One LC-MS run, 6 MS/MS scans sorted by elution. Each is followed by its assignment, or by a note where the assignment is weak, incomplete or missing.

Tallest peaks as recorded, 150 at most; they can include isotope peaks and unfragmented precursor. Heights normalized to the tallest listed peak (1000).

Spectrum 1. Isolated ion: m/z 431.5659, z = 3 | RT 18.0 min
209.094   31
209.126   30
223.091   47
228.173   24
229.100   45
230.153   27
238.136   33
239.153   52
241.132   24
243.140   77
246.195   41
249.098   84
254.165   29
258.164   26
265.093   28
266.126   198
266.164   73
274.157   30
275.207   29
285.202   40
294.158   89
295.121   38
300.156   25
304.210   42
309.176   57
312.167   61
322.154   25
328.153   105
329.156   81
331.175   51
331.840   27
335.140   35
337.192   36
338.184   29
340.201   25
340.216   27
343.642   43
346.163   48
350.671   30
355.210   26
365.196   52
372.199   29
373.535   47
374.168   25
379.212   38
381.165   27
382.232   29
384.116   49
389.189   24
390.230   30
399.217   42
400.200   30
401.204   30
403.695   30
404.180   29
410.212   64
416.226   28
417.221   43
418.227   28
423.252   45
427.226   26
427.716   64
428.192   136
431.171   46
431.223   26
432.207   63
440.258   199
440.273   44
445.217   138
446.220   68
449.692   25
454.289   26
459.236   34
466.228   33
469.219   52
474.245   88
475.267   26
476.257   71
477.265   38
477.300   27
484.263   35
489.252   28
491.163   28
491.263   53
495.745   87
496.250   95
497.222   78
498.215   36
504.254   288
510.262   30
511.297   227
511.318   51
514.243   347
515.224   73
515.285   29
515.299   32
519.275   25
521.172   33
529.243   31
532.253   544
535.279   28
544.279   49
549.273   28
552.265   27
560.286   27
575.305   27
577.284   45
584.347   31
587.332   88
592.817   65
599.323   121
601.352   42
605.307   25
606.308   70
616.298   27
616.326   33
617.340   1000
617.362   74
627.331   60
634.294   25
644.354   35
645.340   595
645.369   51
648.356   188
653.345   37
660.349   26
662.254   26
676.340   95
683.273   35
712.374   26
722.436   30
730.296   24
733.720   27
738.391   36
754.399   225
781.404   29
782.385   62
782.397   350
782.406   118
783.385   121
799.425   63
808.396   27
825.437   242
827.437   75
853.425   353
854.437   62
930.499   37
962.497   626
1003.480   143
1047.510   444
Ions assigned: 440.258 [y4]; 511.297 [y5]; 648.356 [y6]; 445.217 [b3]; 532.253 [b4]; 645.340 [b5]; 782.397 [b6]; 853.425 [b7]; 427.226 [b7^2+]; 495.745 [b8^2+]; 1047.510 [b9]; 416.226 [y8-17^2+]; 428.192 [b3-17]; 514.243 [b4-18]; 515.224 [b4-17]; 627.331 [b5-18]; 254.165 [a2]; 417.221 [a3]; 504.254 [a4]; 617.340 [a5]; 754.399 [a6]; 825.437 [a7]; 266.126 [AHG internal]; 294.158 [HGV internal]; 338.184 [SIH internal]; 346.163 [HAH internal]; 446.220 [b3 13C]; 496.250 [b8^2+ 13C]
Top candidate: [+27.9949]-RPYSIHAHGVK, probable, 90%
Modifications: formylation on the N-terminus; Monoisotopic mass: 1291.6786 Da; Residues whose order the peaks leave open: R1-Y3, V10-K11

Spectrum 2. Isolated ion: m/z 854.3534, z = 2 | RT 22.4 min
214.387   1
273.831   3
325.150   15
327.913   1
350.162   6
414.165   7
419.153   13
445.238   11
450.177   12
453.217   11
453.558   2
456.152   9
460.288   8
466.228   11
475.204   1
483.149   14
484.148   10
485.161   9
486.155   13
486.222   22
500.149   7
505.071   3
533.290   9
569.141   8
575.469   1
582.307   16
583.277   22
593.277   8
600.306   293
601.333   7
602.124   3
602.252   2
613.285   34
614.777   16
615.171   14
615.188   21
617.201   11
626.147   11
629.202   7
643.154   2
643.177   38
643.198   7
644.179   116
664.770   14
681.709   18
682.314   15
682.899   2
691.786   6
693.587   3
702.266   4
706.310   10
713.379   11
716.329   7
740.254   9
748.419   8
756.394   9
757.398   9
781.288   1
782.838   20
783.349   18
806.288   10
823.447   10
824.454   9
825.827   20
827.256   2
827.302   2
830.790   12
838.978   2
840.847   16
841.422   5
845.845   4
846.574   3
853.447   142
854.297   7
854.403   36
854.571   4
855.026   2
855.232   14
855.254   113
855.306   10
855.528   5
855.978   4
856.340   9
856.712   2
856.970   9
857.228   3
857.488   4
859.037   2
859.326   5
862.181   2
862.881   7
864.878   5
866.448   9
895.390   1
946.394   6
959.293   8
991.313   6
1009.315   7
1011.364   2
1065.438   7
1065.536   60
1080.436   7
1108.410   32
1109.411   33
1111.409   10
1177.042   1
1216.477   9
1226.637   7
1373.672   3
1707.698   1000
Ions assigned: 600.306 [y6]; 756.394 [y8]; 1065.536 [y11]; 613.285 [y12^2+]; 782.838 [y15^2+]; 483.149 [b4]; 643.177 [b5]; 1009.315 [b9]; 1108.410 [b10]; 486.222 [y5-17]; 582.307 [y6-18]; 583.277 [y6-17]; 991.313 [b9-18]; 845.845 [precursor-17^2+]; 1707.698 [precursor]; 466.228 [PDPGV internal]; 757.398 [y8 13C]; 1109.411 [b10 13C]
Top candidate: [+27.9949]-DSDHC[+57.0215]PDPGVPPGSSR, unlikely, 35%

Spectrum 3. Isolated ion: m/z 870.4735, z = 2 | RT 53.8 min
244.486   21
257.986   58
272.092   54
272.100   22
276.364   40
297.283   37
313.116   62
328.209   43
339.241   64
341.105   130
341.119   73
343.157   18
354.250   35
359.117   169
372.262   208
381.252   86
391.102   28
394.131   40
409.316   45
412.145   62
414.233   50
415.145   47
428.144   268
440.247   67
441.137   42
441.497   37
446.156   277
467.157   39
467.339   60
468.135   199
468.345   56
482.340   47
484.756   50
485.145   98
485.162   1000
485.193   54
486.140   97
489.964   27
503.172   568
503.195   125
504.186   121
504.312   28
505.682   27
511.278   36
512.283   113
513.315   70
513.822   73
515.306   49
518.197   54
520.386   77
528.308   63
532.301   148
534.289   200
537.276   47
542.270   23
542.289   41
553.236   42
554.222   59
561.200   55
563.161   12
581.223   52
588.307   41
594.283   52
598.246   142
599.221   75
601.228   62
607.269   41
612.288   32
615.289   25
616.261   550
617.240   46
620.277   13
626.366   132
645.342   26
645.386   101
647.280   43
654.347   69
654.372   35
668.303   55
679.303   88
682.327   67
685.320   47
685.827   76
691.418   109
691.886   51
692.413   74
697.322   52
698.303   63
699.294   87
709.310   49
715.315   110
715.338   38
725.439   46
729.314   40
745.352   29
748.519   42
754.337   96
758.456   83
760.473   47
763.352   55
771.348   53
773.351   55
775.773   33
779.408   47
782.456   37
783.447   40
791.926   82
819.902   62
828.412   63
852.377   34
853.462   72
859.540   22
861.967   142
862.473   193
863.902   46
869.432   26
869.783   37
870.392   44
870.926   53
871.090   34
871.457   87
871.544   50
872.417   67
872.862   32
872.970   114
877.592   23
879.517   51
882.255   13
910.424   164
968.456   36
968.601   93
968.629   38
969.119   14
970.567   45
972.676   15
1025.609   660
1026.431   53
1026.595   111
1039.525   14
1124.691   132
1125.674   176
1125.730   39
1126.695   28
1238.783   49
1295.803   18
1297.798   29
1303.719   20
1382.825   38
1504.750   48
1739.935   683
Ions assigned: 372.262 [y3]; 532.301 [y4]; 645.386 [y5]; 758.456 [y6]; 968.601 [y8]; 1025.609 [y9]; 513.315 [y9^2+]; 1124.691 [y10]; 691.418 [y13^2+]; 359.117 [b3]; 446.156 [b4]; 503.172 [b5]; 616.261 [b6]; 715.315 [b7]; 354.250 [y3-18]; 341.105 [b3-18]; 428.144 [b4-18]; 485.162 [b5-18]; 486.140 [b5-17]; 598.246 [b6-18]; 599.221 [b6-17]; 697.322 [b7-18]; 698.303 [b7-17]; 754.337 [b8-18]; 852.377 [b9-17]; 861.967 [precursor-17^2+]; 1739.935 [precursor]; 381.252 [GPLL internal]; 515.306 [LIC[+57.0215]K internal]; 725.439 [PLLIC[+57.0215]K internal]; 862.473 [precursor-17^2+ 13C]
Top candidate: [+27.9949]-DTNSGLVGPLLIC[+57.0215]KPK, probable, 85%
Modifications: formylation on the N-terminus and carbamidomethylation on C13; Monoisotopic mass: 1738.9288 Da; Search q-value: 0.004; Residues whose order the peaks leave open: D1-N3, P9-L10, K14-K16

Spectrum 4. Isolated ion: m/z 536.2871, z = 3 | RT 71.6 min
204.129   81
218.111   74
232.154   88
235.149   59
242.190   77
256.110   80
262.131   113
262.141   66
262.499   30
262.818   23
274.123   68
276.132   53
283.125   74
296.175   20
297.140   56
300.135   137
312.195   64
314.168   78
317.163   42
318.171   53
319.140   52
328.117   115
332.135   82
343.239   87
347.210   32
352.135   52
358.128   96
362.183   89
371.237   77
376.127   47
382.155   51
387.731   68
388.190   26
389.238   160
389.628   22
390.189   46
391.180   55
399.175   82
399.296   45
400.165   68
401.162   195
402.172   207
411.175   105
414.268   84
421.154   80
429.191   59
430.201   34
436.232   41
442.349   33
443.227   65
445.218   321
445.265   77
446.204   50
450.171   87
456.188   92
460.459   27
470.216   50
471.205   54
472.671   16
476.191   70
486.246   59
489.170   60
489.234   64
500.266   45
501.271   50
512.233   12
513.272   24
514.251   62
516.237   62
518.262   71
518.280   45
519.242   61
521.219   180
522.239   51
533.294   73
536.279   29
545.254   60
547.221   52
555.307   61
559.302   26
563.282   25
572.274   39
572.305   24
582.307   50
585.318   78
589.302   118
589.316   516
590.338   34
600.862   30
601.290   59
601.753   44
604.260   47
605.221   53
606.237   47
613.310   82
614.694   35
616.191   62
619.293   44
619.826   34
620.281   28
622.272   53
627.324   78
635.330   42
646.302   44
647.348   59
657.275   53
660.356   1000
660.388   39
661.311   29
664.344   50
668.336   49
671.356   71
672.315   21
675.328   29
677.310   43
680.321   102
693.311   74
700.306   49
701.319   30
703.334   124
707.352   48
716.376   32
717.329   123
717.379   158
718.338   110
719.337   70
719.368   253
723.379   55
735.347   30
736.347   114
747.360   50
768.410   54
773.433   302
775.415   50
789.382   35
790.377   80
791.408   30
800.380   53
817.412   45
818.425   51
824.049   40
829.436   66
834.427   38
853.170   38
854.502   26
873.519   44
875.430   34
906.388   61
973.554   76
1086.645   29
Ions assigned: 389.238 [y3]; 518.280 [y4]; 589.316 [y5]; 660.356 [y6]; 773.433 [y7]; 973.554 [y9]; 1086.645 [y10]; 768.410 [y14^2+]; 276.132 [b3]; 521.219 [b5]; 735.347 [b7]; 834.427 [b8]; 500.266 [y4-18]; 854.502 [y8-18]; 717.329 [b7-18]; 707.352 [a7]; 319.140 [GFN internal]; 718.338 [b7-18 13C]; 719.337 [b7-18 13C2]
Top candidate: AGFNMLTVLAAEE[+14.0157]VK, likely, 80%

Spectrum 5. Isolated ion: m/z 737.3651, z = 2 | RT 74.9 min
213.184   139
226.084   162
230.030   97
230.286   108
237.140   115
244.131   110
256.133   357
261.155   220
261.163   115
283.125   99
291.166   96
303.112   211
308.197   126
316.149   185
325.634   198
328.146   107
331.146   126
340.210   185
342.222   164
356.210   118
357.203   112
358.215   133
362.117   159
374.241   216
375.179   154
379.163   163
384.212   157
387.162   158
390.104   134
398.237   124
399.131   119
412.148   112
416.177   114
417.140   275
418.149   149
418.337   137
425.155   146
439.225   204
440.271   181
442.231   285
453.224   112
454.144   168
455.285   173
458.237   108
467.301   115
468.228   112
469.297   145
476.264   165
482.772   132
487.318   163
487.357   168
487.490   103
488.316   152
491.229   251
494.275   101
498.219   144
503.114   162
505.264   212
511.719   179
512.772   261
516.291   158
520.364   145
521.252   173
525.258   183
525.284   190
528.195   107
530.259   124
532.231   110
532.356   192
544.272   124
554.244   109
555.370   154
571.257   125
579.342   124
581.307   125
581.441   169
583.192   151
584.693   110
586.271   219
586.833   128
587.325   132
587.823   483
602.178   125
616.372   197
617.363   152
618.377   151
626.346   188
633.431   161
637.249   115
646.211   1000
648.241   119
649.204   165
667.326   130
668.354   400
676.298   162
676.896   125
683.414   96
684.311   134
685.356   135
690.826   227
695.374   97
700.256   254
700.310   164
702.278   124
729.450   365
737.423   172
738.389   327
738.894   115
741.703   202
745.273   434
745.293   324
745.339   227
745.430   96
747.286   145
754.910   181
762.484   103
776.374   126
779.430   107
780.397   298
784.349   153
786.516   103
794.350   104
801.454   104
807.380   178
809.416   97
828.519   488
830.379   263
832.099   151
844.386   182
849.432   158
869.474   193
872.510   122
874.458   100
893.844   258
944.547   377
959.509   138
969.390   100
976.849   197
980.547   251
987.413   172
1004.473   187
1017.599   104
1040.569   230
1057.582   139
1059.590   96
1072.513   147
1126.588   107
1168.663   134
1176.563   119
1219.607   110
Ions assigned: 261.155 [y2]; 374.241 [y3]; 487.318 [y4]; 616.372 [y5]; 729.450 [y6]; 828.519 [y7]; 1057.582 [y9]; 417.140 [b3]; 646.211 [b5]; 745.273 [b6]; 987.413 [b8]; 244.131 [y2-17]; 1040.569 [y9-17]; 399.131 [b3-18]; 969.390 [b8-18]
Top candidate: [+27.9949]-DIC[+57.0215]NDVLELLNK, probable, 90%
Modifications: formylation on the N-terminus and carbamidomethylation on C3; Monoisotopic mass: 1472.7181 Da; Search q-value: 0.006; Residues whose order the peaks leave open: D1-C3, N4-D5, N11-K12

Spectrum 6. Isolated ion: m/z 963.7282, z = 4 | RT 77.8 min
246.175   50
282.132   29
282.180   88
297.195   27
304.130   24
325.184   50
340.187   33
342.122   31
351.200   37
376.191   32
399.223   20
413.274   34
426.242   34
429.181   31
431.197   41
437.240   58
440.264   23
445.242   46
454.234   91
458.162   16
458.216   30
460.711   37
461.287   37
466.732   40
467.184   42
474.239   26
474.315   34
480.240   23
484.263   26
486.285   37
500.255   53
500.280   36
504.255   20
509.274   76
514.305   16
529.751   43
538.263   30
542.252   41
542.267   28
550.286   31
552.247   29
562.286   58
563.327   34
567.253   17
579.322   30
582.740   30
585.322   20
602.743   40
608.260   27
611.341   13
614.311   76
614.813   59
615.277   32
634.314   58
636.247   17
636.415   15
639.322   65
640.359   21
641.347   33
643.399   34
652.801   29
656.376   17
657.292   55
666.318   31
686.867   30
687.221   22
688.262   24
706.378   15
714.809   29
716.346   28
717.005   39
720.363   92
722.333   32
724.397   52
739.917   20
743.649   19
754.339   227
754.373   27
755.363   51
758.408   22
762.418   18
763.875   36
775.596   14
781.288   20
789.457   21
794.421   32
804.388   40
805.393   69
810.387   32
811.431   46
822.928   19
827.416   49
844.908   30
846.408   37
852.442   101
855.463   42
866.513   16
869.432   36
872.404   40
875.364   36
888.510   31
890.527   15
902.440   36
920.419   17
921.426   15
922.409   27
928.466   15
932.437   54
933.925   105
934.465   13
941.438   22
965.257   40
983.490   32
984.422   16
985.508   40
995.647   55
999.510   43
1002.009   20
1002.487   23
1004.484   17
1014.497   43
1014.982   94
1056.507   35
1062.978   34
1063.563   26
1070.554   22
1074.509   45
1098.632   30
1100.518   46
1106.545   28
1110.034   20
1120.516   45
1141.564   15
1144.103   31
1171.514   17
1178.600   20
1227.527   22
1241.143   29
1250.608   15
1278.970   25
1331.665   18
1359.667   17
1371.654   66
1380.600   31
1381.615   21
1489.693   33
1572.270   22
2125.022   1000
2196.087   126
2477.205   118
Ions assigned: 804.388 [y6]; 932.437 [y7]; 466.732 [y7^2+]; 1074.509 [y9]; 399.223 [b4]; 852.442 [b8]; 999.510 [b9]; 458.216 [y7-17^2+]; 1056.507 [y9-18]; 706.378 [b7-17]; 805.393 [y6 13C]
Top candidate: LIGDPNLEFVEMPALAPPEIAMDPTLAAQYEHDLK selected as M+3, possible, 60%

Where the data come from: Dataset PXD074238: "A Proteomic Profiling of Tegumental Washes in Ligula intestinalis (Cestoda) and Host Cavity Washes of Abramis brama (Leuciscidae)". Protease: trypsin. Analysis was carried out on timsTOF Pro.